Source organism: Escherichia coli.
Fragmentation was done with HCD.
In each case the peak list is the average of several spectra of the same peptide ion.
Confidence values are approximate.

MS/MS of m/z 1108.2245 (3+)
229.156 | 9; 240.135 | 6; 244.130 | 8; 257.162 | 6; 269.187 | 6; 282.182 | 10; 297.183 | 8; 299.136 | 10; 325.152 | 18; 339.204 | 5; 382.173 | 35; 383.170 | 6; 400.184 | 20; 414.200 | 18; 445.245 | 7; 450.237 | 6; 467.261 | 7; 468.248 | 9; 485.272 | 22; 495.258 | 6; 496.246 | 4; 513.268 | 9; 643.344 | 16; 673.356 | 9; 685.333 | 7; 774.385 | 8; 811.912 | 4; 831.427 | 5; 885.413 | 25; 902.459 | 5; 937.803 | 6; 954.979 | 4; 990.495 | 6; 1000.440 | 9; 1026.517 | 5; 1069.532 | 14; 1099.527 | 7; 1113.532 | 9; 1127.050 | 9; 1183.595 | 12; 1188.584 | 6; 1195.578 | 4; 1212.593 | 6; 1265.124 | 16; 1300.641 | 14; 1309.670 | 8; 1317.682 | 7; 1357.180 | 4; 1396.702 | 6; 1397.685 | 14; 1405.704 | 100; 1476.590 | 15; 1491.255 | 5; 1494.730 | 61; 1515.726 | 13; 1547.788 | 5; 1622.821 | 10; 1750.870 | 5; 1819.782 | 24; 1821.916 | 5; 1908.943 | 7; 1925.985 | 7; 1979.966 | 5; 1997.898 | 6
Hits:
1. EVNGLPLAYLDSAASAQKPGQVIDAEAEFYR	near certain
Modified residues: none | Formula: C148H228N38O49 | Calculated monoisotopic mass: 3321.6517 Da | Share of listed intensity explained: 71% | Bond coverage: 21 of 30
Assigned peaks: {"1405.704": "y26(2+)", "1494.730": "y13", "382.173": "b4-H2O", "885.413": "y7", "485.272": "a5", "400.184": "b4", "325.152": "b3-H2O", "1265.124": "y23(2+)", "1397.685": "y12", "1300.641": "y24(2+)", "1069.532": "y20(2+)", "1183.595": "y22(2+)", "282.182": "internal PLA", "1622.821": "y14", "299.136": "y4-NH3(2+)", "1127.050": "y21(2+)", "673.356": "internal PLAYLD", "513.268": "b5", "1000.440": "y8", "1113.532": "y9", "445.245": "internal PLAY", "685.333": "y5", "1925.985": "b19", "1908.943": "y17", "990.495": "y18(2+)", "1396.702": "b14-H2O", "495.258": "b5-H2O", "257.162": "internal QK", "1212.593": "y10", "383.170": "b4-H2O+i", "902.459": "y16-H2O(2+)", "1750.870": "y15", "1821.916": "y16", "1547.788": "y29(2+)", "1979.966": "y18", "954.979": "y17(2+)", "1195.578": "y10-NH3", "1357.180": "y25(2+)", "496.246": "b5-NH3", "811.912": "y14(2+)"}